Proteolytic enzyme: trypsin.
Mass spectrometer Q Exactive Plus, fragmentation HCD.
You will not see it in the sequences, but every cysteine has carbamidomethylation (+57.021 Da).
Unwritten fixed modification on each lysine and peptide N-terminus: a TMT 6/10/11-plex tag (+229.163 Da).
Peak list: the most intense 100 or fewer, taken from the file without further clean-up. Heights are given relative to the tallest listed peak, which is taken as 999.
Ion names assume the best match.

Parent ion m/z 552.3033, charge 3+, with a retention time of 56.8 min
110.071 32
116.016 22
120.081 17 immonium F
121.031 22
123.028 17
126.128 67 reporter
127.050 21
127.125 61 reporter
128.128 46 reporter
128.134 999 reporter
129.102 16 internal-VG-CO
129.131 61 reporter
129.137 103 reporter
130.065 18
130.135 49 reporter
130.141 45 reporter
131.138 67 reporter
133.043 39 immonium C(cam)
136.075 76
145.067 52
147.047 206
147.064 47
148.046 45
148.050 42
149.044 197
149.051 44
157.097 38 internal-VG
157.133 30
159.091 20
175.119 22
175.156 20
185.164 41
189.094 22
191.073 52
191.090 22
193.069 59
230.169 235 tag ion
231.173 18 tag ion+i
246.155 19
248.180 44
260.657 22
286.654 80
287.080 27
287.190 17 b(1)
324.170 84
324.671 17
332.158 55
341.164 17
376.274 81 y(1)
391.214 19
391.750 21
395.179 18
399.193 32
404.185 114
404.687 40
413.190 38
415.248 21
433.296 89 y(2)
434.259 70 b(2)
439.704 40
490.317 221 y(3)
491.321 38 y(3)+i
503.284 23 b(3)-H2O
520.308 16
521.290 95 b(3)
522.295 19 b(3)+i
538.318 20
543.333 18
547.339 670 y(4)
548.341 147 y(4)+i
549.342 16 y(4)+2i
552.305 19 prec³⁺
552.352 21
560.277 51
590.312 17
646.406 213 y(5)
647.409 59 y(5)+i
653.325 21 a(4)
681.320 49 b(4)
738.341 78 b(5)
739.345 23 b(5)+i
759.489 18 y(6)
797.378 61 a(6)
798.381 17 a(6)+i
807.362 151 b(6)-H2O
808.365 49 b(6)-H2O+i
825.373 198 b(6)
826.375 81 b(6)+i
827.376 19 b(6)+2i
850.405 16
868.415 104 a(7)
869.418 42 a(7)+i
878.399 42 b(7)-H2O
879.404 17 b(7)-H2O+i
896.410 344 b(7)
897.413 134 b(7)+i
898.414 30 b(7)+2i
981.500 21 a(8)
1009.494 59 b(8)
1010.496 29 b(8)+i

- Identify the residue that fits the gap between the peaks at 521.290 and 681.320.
  Here the gap is 160.030, a match for cysteine (C) with carbamidomethylation with its residue mass of 160.031.

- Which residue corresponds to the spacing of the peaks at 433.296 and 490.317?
  Spacing 57.021 -> glycine (G), residue mass 57.021.

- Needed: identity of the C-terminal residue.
  The residue is lysine (K).

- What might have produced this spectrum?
  GFSCGSAIVGGGK [0.99]

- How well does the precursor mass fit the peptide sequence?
  Expected m/z 552.3044; deviation -2.0 ppm.

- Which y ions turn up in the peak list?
  y1, y2, y3, y4, y5 and y6.

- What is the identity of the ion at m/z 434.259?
  m/z 434.259 represents b(2), namely the first 2 residues (GF), charge 1+.

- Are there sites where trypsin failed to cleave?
  Zero missed sites.